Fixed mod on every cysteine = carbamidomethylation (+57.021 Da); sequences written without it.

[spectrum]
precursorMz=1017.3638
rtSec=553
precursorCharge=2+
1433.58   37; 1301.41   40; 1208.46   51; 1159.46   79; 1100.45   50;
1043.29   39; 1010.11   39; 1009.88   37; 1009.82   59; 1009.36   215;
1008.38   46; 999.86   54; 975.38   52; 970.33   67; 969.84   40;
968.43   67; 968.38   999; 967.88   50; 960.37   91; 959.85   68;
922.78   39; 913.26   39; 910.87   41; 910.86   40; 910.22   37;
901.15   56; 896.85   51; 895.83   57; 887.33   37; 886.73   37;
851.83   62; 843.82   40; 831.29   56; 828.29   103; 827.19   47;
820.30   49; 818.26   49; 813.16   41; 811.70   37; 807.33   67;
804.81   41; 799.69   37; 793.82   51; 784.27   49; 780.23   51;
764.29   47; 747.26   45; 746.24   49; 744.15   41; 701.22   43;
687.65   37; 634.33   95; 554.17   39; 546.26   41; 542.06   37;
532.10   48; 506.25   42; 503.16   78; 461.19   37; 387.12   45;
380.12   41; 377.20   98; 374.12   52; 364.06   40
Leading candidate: DEEENEES[Phospho]DNEKETEK - 0.99
Formula: C75H117N20O44P | Calculated mass: 2032.7270 Da | Precursor mass error: -6.9 ppm | Bonds covered: 8 of 15 | Precursor neutral mass: 2032.713 Da | Termini: one end was not made by the enzyme
Peak annotations:
374.12 b(3)
377.20 y(3)
503.16 b(4)
506.25 y(4)
634.33 y(5)
746.24 b(6)
910.87 y(15)-H3PO4++
959.85 y(15)++
968.38 prec-H3PO4++
1159.46 y(9)
1433.58 y(12)-H3PO4

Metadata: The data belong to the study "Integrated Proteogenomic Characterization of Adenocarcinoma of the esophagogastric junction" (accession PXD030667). The sample is from Homo sapiens. Digestion was done with trypsin. The data come from autoflex.